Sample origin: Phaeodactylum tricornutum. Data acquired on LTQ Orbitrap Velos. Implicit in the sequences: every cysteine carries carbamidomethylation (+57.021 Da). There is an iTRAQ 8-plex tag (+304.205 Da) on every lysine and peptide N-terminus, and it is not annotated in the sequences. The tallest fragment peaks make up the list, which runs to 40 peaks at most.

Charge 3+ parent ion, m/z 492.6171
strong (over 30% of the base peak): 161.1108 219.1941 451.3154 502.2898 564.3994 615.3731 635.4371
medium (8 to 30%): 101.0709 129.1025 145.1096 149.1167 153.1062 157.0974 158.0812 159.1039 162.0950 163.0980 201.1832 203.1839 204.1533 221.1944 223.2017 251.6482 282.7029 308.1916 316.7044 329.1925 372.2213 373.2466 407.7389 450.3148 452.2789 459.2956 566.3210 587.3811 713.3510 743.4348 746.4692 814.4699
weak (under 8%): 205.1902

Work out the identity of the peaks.
451.3154 y(1) +K; 564.3994 y(2) +L; 282.7029 y(2)^2; 635.4371 y(3) +A; 713.3510 b(3) +S(+79.97)QL; 746.4692 y(4)-NH3; 502.2898 b(2)-H3PO4; 615.3731 b(3)-H3PO4; 743.4348 b(4)-H3PO4; 814.4699 b(5)-H3PO4; 101.0709 imm. Q

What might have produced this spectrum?
S(+79.97)QLQALK (prob. 99%)

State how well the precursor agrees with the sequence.
That is an error of -5.1 ppm, since the calculated m/z is 492.6196.

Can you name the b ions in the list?
b3.

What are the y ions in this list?
y1, y2 and y3.